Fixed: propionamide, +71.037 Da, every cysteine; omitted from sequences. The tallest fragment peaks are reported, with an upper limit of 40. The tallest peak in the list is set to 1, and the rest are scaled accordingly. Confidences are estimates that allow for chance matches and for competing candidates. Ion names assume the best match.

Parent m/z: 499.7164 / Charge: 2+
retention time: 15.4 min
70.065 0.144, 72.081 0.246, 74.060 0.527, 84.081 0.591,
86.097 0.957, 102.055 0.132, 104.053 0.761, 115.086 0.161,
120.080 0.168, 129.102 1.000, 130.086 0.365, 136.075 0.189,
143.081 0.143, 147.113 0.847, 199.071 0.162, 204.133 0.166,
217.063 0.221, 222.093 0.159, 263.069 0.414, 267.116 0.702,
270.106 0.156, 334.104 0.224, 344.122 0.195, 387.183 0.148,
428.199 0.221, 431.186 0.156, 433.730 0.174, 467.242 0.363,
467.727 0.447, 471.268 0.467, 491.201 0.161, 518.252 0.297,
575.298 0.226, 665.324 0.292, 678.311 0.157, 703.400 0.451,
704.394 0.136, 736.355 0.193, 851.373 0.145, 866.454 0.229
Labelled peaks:
ion	m/z
y1	147.11
y4	518.25
y5	665.32
y6	736.36
y7	851.37
b2	263.07
b3	334.10
y1-H2O	129.10
y1-NH3	130.09
y3-NH3	387.18
b2-CH4SO	199.07
b3-CH4SO	270.11
prec-NH3^2	491.20
immonium K-NH3	84.08
immonium E	102.06
immonium M	104.05
immonium F	120.08
Top candidate: M(ox)DAFNQEK
P(correct): 99%
Calculated mass: 997.4175 Da
Mass error: +0.8 ppm
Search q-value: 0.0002
From protein: Bridging integrator 3 (BIN3, Q08DY1)
Residues: 92-99
Precursor neutral mass: 997.418 Da
Residues whose order the peaks leave open: N5-E7

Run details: Organism: Bos taurus. The proteins underwent trypsin digestion. Acquisition was done on Q Exactive HF.